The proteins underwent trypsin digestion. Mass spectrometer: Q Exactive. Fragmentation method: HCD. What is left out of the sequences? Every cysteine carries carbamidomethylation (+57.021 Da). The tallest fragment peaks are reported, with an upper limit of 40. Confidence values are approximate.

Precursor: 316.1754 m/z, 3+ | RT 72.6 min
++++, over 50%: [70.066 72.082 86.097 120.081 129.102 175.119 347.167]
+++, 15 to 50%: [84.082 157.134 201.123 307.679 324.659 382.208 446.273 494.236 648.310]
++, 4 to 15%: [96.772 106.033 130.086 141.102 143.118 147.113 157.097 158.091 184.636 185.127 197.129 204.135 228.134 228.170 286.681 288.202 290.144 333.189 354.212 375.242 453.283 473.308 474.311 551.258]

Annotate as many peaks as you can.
[(120.081, "imm. F"), (72.082, "imm. V"), (347.167, "y3"), (175.119, "y1"), (70.066, "imm. P"), (84.082, "imm. K-NH3"), (324.659, "y6++"), (648.310, "y6"), (494.236, "y4"), (551.258, "y5"), (141.102, "b3-H2O++"), (290.144, "y2"), (453.283, "b5"), (354.212, "int. KAPG"), (158.091, "y1-NH3"), (228.170, "b2")]

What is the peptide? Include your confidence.
VKAPGFGDR
Confidence: secure

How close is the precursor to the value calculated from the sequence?
With a calculated m/z of 316.1750, the error comes to +1.2 ppm.